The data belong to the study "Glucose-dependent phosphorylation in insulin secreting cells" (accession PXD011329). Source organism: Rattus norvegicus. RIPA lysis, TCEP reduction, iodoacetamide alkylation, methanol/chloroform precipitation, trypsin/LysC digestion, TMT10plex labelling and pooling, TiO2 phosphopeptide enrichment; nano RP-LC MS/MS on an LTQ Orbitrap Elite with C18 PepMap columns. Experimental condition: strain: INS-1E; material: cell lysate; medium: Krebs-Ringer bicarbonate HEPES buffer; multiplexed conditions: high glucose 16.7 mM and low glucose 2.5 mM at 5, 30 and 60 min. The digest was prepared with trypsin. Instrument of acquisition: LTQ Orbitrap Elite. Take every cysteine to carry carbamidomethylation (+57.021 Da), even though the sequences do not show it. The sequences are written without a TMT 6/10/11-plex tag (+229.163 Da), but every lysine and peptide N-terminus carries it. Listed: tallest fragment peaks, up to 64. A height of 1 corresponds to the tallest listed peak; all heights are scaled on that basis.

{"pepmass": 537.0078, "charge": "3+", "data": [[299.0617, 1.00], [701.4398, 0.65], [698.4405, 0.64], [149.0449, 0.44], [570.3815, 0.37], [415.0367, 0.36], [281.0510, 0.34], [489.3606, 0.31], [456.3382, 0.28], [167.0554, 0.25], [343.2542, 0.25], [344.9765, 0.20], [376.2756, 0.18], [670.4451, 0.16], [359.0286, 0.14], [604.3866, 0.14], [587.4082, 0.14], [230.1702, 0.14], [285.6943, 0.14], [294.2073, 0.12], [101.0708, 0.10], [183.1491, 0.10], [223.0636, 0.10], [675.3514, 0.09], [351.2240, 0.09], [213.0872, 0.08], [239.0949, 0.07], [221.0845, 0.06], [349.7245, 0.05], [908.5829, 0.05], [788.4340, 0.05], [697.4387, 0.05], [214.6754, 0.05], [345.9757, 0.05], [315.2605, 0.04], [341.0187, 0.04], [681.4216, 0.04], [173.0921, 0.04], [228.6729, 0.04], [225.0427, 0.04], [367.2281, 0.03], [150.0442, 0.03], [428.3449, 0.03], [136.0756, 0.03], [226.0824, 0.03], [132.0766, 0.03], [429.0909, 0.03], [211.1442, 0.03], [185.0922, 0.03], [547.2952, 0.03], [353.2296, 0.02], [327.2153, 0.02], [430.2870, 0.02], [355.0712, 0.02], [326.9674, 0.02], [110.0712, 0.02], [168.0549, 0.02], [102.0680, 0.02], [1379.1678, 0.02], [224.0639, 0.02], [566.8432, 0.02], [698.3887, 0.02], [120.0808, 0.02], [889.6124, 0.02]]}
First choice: LINQPLPDLK [0.99]
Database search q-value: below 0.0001
Protein match: Microtubule-associated protein 2 (Map2, P15146)
Residues: 1665-1674
Taxon: Rattus norvegicus
Order taken from the database: P5-L6
Assignments:
101.0708: immonium Q
230.1702: cleaved tag
315.2605: a1
343.2542: b1
351.2240: y4 2+
376.2756: y1
428.3449: a2
456.3382: b2
489.3606: y2
570.3815: b3
604.3866: y3
670.4451: a4
698.4405: b4
701.4398: y4
908.5829: b6